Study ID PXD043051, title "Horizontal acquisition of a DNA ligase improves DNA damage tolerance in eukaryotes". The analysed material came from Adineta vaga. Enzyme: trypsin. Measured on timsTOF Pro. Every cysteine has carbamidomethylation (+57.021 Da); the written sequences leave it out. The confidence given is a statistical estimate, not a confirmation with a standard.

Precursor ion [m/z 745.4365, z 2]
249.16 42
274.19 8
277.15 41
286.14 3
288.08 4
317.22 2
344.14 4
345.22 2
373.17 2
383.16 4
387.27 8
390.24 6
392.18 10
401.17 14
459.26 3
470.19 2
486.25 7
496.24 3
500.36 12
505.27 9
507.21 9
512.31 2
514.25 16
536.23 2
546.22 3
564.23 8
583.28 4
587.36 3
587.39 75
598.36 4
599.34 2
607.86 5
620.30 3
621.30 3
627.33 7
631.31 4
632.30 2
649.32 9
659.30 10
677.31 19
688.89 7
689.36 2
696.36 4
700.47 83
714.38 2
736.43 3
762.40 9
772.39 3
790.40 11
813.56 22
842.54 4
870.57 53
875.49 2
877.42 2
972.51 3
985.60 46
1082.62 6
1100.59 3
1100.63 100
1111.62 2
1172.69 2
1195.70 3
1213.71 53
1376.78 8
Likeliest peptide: IYIDDGLIS[+27.9949]LLVK, probability 25% or something else, probability 75%
Observed mass: 1488.858 Da
Fragment ions: 249.16 a2; 277.15 b2; 344.14 int. IDD; 390.24 b3; 401.17 int. IDDG; 505.27 b4; 507.21 int. YIDD; 587.36 y5; 598.36 y11-H2O++; 620.30 b5; 659.30 b6-H2O; 677.31 b6; 688.89 y12++; 700.47 y6; 736.43 p-H2O++; 772.39 b7-H2O; 790.40 b7; 813.56 y7; 870.57 y8; 985.60 y9; 1082.62 y10-H2O; 1100.63 y10; 1195.70 y11-H2O; 1213.71 y11; 1376.78 y12